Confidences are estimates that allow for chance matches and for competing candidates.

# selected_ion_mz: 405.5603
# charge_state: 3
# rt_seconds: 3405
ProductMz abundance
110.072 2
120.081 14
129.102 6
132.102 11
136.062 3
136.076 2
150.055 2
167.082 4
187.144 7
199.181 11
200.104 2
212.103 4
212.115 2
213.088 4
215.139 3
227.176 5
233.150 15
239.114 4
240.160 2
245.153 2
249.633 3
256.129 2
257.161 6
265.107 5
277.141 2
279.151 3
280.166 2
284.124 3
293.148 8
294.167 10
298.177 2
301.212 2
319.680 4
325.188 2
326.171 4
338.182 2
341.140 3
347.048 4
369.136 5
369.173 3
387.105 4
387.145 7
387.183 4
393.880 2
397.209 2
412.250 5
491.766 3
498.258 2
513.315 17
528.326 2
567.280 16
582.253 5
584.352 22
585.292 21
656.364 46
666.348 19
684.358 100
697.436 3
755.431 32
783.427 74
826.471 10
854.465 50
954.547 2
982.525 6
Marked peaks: b6 684.358, b7 783.427, b8 854.465, a6 656.364, a7 755.431, b5 585.292, b6-H2O 666.348, b5-H2O 567.280, y2 233.150, immonium F 120.081, y1 132.102, b2 294.167, a8 826.471, b5²⁺ 293.148, b9 982.525, b4²⁺ 249.633, y2-H2O 215.139, b9²⁺ 491.766, internal-AQ 200.104, b4 498.258, b2-NH3 277.141, b3-H2O²⁺ 212.115, immonium H 110.072
Candidate peptides:
#1 RHFGSVVAQTI [0.99]
Modifications: none
Calculated mass: 1213.6568 Da
Precursor mass error: +1.9 ppm
Matched intensity: 71%
Cleavages seen: 8 of 10
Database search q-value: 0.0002
Source protein: FAS-associated factor 1 (FAF1, Q9UNN5)
Protein's organism: Homo sapiens
Order taken from the database: R1-H2, F3-G4

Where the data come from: The sample derives from Homo sapiens. Conditions of this sample: material: primary tumor tissue (colon); clinical group: colorectal adenocarcinoma; extract: HLA class I peptides (W6/32 immunoprecipitation). Digestion enzyme: none used. Spectra from Orbitrap Ascend.